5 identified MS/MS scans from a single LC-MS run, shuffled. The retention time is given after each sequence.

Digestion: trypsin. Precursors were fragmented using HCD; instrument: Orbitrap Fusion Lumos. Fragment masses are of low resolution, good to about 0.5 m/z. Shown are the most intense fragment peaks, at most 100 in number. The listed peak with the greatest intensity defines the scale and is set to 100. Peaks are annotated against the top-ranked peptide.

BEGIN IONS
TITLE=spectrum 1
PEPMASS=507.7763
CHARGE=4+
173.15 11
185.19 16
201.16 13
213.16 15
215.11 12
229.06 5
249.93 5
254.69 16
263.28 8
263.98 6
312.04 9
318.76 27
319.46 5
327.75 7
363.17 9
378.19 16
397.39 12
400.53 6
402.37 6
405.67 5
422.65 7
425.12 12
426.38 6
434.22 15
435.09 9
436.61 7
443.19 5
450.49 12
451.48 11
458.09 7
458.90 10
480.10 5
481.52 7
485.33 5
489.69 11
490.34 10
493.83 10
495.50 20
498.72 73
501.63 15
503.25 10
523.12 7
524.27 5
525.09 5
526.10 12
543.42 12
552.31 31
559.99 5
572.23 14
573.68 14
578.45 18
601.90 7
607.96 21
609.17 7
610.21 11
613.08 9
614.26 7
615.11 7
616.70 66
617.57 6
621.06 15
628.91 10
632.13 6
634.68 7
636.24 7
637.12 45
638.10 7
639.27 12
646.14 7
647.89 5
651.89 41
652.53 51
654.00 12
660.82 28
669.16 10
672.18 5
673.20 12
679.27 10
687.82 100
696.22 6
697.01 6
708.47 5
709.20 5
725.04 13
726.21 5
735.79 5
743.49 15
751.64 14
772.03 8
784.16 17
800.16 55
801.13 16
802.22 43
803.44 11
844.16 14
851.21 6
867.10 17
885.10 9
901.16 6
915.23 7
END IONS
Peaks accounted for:
397.39 → y3 +HIK
495.50 → y9++
552.31 → y10++ +N
616.70 → y11++ +E
652.53 → y12++ +A
687.82 → y13++ +A
802.22 → y15++ +TQ
312.04 → b3 +PVD
425.12 → b4 +L
526.10 → b5 +T
885.10 → b17++
Suggested sequence: PVDLTQAAENSVHAVVHIK 0.99
Eluted at 77.4 min

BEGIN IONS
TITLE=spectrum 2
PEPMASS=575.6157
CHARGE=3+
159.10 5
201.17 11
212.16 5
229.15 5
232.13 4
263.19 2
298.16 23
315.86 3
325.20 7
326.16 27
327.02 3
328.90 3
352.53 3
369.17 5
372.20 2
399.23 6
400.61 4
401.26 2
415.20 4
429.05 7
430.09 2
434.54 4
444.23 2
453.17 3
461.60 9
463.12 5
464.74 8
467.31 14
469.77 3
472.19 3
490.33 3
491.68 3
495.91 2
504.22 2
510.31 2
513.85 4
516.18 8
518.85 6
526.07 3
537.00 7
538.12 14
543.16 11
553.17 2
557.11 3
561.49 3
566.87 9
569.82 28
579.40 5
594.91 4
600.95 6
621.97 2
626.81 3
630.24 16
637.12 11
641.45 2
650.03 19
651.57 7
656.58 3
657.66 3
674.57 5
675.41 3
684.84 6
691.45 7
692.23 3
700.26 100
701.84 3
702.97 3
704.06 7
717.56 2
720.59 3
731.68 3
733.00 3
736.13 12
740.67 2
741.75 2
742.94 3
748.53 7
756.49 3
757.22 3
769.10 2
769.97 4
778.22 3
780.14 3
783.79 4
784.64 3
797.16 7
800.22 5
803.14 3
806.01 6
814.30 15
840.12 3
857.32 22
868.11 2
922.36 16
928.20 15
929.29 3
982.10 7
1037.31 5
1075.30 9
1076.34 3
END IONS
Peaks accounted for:
232.13 → y2 +GR
369.17 → y3 +H
516.18 → y4 +F
630.24 → y5 +N
800.22 → y7 +GL
857.32 → y8 +G
928.20 → y9 +A
464.74 → y9++
1075.30 → y10 +F
538.12 → y10++
700.26 → y13++ +PNI
467.31 → y13+++
814.30 → y14++ +C[Nethylmaleimide]
543.16 → y14+++
326.16 → b2 +PC[Nethylmaleimide]
537.00 → b4 +PN
650.03 → b5 +I
797.16 → b6 +F
298.16 → a2
569.82 → p-H2O+++
929.29 → y9 isotope
1076.34 → y10 isotope
Suggested sequence: PC[Nethylmaleimide]PNIFAGGLNFHGR 0.99
Eluted at 106.2 min

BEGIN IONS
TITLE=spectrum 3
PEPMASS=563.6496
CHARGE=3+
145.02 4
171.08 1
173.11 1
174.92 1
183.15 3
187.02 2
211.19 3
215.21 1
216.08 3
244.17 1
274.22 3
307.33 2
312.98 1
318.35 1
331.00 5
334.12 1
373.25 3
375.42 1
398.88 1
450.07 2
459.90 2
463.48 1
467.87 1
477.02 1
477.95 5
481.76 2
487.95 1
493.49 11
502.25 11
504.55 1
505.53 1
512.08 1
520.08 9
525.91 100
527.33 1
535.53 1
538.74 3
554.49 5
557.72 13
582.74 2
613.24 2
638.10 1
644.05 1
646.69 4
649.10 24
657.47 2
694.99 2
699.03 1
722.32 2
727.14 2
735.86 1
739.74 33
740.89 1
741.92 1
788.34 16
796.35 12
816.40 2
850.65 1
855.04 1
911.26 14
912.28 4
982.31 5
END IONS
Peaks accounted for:
911.26 → y8
582.74 → y10++ +RP
739.74 → y12++ +WQ
788.34 → y13++ +P
525.91 → y13+++
211.19 → b2 +LP
481.76 → b8++
538.74 → b9++ +N
520.08 → y13-H2O+++
649.10 → b11-H2O++
183.15 → a2
557.72 → p-H2O+++
912.28 → y8 isotope
Suggested sequence: LPWQRPALNTHLSR 0.99
Eluted at 65.3 min

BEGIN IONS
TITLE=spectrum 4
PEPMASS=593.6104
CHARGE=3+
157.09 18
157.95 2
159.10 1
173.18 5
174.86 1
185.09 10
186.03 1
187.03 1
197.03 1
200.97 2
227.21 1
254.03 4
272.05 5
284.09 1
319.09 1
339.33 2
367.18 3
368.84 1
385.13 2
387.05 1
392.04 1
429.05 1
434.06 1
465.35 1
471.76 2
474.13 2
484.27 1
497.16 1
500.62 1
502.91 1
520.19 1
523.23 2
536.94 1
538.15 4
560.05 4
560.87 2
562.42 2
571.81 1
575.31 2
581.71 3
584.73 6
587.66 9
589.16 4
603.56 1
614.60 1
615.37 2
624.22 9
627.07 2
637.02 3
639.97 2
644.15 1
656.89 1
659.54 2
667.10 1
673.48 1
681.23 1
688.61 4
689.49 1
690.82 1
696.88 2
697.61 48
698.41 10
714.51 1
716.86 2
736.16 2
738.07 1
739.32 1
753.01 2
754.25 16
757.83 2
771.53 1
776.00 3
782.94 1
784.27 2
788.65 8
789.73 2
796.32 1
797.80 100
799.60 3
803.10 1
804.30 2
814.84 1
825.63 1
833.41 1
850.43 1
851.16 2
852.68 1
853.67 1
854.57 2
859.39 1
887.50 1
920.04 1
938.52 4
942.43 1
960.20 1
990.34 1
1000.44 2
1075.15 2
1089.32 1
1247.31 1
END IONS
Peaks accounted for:
637.02 → y4
938.52 → y7 +SDV
538.15 → y8++ +H
624.22 → y10++ +GD
697.61 → y11++ +F
754.25 → y12++ +I
797.80 → y13++ +S
185.09 → b2 +AL
272.05 → b3 +S
589.16 → b6 +IFG
254.03 → b3-H2O
367.18 → b4-H2O
157.09 → a2 or y1-H2O
587.66 → p-H2O+++
Suggested sequence: ALSIFGDHSDVYAC[Nethylmaleimide]R 0.99
Eluted at 73.7 min

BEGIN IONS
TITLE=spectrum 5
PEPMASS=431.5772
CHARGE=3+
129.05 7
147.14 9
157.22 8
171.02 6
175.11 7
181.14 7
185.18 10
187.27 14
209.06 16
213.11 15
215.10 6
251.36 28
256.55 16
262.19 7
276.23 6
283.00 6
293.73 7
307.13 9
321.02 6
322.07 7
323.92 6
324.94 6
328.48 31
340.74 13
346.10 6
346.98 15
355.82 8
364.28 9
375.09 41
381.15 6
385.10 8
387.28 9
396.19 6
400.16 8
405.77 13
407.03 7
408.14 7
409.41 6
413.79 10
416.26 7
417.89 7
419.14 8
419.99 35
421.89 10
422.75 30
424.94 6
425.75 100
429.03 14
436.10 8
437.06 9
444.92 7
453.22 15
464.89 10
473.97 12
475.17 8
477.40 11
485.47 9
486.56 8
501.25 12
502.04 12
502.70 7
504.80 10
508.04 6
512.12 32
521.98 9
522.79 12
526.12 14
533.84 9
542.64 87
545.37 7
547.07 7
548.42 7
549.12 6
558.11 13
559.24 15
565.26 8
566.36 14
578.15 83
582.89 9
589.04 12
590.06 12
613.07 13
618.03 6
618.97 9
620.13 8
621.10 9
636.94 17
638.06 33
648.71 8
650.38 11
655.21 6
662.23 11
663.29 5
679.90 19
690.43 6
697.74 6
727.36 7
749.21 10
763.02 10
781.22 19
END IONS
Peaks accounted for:
175.11 → y1 +R
375.09 → y3 +LS
512.12 → y4 +H
613.07 → y5 +T
307.13 → y5++
727.36 → y6 +N
364.28 → y6++
504.80 → y9++ +PAL
582.89 → y10++ +R
453.22 → b4
340.74 → b6++ +LN
781.22 → b7 +T
436.10 → b4-NH3
425.75 → p-H2O+++
Suggested sequence: QRPALNTHLSR 0.99
Eluted at 8.9 min